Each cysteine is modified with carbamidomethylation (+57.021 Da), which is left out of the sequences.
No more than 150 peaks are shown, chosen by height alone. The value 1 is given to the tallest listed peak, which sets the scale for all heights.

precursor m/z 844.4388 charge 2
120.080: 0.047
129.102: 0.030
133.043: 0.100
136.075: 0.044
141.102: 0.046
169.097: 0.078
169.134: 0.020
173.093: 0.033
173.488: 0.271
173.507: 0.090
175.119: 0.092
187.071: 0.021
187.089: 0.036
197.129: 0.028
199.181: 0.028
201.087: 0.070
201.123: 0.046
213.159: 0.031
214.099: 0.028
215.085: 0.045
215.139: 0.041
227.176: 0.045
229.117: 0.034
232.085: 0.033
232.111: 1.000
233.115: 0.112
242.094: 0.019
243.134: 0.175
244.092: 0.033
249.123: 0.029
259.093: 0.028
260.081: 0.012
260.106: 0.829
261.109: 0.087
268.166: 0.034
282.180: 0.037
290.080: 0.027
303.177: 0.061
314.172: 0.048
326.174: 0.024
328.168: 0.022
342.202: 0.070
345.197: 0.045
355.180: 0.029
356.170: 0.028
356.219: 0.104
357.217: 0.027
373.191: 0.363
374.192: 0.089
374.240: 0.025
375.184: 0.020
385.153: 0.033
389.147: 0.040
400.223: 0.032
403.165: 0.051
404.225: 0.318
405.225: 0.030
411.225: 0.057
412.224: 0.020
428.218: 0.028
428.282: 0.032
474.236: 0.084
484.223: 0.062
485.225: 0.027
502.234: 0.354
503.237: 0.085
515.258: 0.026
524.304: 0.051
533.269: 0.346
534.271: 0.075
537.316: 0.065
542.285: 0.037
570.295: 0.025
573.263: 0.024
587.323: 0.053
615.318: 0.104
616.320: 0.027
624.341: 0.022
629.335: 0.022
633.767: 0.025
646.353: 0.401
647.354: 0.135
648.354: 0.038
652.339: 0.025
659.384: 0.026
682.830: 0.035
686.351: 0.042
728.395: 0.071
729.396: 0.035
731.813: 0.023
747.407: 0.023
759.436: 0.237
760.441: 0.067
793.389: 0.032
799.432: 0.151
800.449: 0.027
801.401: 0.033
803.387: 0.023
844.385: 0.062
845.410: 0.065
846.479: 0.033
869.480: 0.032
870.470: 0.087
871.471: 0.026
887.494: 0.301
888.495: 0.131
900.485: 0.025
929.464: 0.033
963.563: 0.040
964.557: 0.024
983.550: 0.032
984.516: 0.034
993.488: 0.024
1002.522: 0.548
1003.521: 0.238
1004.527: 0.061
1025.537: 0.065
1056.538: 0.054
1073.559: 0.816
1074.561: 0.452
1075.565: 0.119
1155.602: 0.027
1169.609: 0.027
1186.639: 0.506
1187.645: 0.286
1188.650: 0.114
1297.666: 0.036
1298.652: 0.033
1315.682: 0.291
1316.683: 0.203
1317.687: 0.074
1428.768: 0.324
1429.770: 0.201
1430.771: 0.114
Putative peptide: CVLELADQILETQR - secure, 99%
Molecular formula: C71H122N20O25S
Monoisotopic mass: 1686.8611 Da
Mass error: +1.2 ppm
Share of listed intensity explained: 80%
Cleavages seen: 12 of 13
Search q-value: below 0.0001
Protein: Intercellular adhesion molecule 1 (Icam1, P13597)
Residues: 292-305
Species: Mus musculus
Peaks accounted for:
232.111: a2
260.106: b2
1073.559: y9
1002.522: y8
1186.639: y10
1074.561: y9 13C
646.353: y5
373.191: b3
502.234: b4
533.269: y4
1428.768: y12
404.225: y3
887.494: y7
1315.682: y11
1187.645: y10 13C
1003.521: y8 13C
759.436: y6
1316.683: y11 13C
1429.770: y12 13C
243.134: internal LE
647.354: y5 13C
888.495: y7 13C
1075.565: y9 13C2
1430.771: y12 13C2
1188.650: y10 13C2
233.115: a2 13C
356.219: internal LEL
615.318: b5
133.043: a1
175.119: y1
374.192: b3 13C
870.470: y7-NH3
261.109: b2 13C
503.237: b4 13C
474.236: a4
534.271: y4 13C
1317.687: y11 13C2
342.202: internal VLE
760.441: y6 13C
484.223: b4-H2O
303.177: y2
1004.527: y8 13C2
1056.538: y9-NH3
587.323: a5
314.172: internal ELA
227.176: internal IL
345.197: a3
686.351: b6
215.139: internal LE-CO
648.354: y5 13C2
1297.666: y11-H2O
984.516: y8-H2O
244.092: internal DQ
1298.652: y11-NH3
869.480: y7-H2O
213.159: internal VL
405.225: y3 13C
355.180: b3-H2O
199.181: internal IL-CO
485.225: b4-H2O 13C
1155.602: b10
616.320: b5 13C
1169.609: y10-NH3
515.258: y4-H2O
871.471: y7-NH3 13C
187.071: internal AD
242.094: b2-H2O

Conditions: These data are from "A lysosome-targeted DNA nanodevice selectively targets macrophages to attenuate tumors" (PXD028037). Sampled organism(s): Mus musculus. The peptides come from proteins digested with trypsin. The spectra come from Orbitrap Fusion Lumos, and fragmentation was by HCD.